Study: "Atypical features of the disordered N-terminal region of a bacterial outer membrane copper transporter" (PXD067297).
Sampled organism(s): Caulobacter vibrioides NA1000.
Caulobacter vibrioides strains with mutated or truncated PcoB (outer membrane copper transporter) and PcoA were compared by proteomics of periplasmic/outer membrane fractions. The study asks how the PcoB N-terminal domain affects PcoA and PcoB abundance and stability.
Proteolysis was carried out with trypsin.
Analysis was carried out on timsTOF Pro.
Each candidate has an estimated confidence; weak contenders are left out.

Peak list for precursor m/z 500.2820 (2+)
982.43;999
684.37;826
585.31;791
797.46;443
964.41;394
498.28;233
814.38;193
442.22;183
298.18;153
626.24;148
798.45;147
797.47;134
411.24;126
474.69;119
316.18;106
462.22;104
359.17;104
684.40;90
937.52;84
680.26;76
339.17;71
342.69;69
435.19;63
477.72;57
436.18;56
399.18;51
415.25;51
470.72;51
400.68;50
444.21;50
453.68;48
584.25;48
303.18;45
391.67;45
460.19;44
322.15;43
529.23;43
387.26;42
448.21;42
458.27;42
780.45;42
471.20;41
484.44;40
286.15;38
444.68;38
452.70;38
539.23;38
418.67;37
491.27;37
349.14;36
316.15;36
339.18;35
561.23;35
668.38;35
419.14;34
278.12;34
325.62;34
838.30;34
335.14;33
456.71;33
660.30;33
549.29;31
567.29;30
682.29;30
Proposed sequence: TTLVSSVHR
Estimated probability: 0.99
Mods: none
Molecular formula: C42H74N14O14
Explained intensity: 39%
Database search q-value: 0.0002
Protein match: pyridoxal kinase (CCNA_00256, A0A0H3C5I0)
Residues: 180-188
Species: Caulobacter vibrioides
Observed mass: 998.549 Da
Stretches of unproven order: V7-R9
Peak annotations:
684.37 → y6
585.31 → y5
797.46 → y7
498.28 → y4
298.18 → b3-H2O
411.24 → y3
316.18 → b3
342.69 → y6^2
415.25 → b4
491.27 → precursor-H2O^2